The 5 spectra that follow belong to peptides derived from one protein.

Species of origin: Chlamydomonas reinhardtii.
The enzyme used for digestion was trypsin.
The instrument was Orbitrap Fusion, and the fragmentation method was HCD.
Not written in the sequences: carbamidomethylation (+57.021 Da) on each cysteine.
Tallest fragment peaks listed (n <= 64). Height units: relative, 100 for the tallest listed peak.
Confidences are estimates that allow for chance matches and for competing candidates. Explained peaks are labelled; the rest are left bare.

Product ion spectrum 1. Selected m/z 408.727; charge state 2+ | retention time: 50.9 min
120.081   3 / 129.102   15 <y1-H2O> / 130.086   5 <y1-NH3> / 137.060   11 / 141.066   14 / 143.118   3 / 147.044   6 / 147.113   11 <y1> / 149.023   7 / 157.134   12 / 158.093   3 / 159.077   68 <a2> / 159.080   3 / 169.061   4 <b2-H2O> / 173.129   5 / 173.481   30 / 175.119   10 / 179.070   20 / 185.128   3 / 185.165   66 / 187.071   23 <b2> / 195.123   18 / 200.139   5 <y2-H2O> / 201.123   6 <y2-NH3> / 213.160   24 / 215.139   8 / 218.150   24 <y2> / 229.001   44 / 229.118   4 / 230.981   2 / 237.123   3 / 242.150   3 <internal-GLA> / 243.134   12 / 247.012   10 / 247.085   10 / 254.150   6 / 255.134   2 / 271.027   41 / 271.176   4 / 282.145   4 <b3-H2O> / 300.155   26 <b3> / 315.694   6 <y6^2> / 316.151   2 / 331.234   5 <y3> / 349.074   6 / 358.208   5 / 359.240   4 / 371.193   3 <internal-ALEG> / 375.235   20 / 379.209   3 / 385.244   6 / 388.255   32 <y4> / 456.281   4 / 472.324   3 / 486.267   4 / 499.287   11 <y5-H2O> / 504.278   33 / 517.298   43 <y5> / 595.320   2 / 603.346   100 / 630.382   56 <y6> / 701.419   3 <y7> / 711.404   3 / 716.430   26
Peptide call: DALEGLAK (99%)

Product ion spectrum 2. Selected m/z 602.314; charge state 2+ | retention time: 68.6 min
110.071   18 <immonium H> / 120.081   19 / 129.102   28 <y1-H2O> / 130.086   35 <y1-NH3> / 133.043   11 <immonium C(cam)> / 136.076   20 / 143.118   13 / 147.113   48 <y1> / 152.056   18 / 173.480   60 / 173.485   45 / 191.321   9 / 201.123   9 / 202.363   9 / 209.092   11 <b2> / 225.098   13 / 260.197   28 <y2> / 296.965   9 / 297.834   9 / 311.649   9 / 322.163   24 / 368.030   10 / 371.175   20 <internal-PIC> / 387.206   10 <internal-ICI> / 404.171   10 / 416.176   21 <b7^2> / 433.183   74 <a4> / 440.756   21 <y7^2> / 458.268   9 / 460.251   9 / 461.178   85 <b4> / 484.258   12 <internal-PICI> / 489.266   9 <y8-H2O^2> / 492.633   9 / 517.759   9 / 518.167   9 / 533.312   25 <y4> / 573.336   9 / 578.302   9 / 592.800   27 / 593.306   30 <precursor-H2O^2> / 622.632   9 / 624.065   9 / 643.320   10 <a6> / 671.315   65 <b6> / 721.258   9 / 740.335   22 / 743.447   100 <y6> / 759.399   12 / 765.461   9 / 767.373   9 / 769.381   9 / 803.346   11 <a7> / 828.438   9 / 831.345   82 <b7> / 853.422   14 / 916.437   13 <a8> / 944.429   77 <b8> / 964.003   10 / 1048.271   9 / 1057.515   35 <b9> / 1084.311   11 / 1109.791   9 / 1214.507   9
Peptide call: [Gln->pyro-Glu]-QPDHPICIIK (99%)

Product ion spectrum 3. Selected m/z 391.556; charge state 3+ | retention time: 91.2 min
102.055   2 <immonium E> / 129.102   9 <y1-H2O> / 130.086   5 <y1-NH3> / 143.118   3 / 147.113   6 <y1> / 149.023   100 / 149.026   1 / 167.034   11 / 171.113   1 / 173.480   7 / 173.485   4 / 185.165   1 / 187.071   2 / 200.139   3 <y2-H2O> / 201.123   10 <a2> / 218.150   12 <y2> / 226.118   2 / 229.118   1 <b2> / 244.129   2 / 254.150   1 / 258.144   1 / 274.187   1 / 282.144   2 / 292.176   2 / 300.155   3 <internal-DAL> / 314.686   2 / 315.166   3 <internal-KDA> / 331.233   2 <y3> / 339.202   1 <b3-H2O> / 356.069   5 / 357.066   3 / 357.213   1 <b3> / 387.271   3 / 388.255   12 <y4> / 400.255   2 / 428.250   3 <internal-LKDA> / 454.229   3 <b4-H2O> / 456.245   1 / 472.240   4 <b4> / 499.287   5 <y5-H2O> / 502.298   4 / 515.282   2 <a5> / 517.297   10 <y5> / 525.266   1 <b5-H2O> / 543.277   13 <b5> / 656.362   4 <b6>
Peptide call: DLKDALEGLAK (99%)

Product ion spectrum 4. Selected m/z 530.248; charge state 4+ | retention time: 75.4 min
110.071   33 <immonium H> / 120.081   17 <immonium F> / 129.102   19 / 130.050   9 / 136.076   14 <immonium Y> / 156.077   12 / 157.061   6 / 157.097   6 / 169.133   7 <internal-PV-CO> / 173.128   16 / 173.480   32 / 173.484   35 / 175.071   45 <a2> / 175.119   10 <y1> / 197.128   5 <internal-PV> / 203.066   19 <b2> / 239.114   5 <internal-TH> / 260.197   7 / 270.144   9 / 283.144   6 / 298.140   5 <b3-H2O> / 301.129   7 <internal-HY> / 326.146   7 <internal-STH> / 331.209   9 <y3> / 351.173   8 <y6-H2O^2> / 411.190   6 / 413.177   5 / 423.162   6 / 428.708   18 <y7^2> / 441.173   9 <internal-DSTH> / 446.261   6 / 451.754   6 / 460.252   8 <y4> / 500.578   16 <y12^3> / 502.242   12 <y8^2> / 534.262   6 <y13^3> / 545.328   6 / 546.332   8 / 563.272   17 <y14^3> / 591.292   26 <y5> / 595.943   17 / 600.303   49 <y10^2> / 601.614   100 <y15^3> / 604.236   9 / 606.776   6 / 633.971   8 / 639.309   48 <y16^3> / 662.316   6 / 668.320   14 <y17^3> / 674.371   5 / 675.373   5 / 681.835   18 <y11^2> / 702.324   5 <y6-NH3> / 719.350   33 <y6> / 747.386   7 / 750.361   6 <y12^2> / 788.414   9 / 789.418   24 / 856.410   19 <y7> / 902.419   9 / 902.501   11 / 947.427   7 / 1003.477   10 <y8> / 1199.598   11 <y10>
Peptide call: DSIDSTHYPVFHQMEGVR (99%)
Apparently also in the isolation window: GVINEVADLK, charge 2, m/z 529.30; its peaks: b2 157.097, y2 260.197, y4 446.261, y5 545.328, y6 674.371, y7 788.414

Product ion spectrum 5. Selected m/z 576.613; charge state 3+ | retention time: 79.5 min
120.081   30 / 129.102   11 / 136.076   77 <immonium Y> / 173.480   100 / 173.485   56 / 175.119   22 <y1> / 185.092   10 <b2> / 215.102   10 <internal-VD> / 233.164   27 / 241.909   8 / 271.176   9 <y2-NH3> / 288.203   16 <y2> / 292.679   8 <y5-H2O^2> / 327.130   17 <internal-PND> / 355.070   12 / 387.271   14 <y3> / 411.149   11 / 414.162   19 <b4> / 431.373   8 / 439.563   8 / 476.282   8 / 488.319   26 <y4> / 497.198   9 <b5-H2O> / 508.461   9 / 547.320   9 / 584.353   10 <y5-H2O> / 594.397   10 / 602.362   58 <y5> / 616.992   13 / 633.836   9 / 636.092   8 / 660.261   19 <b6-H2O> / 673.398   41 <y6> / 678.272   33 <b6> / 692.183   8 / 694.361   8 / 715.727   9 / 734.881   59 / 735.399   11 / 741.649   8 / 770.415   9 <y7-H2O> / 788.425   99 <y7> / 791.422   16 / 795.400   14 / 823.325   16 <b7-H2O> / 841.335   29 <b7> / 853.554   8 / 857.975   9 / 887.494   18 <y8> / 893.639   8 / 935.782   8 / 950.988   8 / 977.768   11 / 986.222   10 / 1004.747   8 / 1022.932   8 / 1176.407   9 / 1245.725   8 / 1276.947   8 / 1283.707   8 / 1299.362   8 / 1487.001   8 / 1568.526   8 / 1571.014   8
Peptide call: SPNDTYYVDANTVLR (99%)
Apparently also in the isolation window: KVFSEFGPVTSASITR, charge 3, m/z 575.98; its peaks: y4 476.282, y5 547.320, y7 735.399, b7 795.400

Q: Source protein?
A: phenylalanine--tRNA ligase (CHLRE_02g079600v5, A0A2K3E0H7).

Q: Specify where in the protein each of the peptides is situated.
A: QPDHPICIIK (97-106), SPNDTYYVDANTVLR (150-164), DSIDSTHYPVFHQMEGVR (192-209), DLKDALEGLAK (230-240), DALEGLAK (233-240).

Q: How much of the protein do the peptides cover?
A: Sequence coverage: 54/434 residues, 12%.